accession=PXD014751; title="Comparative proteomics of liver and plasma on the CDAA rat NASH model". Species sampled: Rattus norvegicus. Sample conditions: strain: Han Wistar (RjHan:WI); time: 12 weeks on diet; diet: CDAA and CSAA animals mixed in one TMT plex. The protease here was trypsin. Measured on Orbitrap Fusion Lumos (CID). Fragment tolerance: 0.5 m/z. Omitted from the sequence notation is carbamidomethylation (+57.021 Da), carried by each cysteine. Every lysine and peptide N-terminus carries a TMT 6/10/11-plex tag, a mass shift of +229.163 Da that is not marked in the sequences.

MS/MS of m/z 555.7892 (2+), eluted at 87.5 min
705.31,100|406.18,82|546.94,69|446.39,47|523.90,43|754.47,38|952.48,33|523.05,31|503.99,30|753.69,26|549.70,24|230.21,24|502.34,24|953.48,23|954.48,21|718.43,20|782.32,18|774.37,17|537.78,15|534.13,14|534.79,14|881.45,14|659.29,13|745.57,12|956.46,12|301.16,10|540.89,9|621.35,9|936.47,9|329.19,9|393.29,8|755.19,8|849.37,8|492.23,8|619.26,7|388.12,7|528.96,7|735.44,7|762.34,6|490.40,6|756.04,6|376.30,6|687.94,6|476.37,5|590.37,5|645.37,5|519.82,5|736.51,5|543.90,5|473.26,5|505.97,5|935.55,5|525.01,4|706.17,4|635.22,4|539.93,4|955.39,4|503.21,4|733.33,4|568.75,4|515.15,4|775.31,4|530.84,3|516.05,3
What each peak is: 406.18 y4; 635.22 y6 +ND; 782.32 y7 +F; 329.19 b1 +V; 476.37 b2 +F; 590.37 b3 +N; 705.31 b4 +D; 762.34 b5 +G; 849.37 b6 +S; 936.47 b7 +S; 388.12 y4-H2O; 301.16 a1; 546.94 prec-H2O++; 706.17 b4 13C
Sequences that fit:
#1 VFNDGSSR [0.99]
Formula: C44[13C]4H76N13[15N]O16; Theoretical neutral mass: 1109.5668 Da; Matched intensity: 34%; Cleavages seen: 7 of 7; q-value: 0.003; Protein: Tumor susceptibility gene 101 protein (Tsg101, Q6IRE4); Position in protein: 43-50; Taxon: Rattus norvegicus; Precursor neutral mass: 1109.564 Da; Stretches of unproven order: none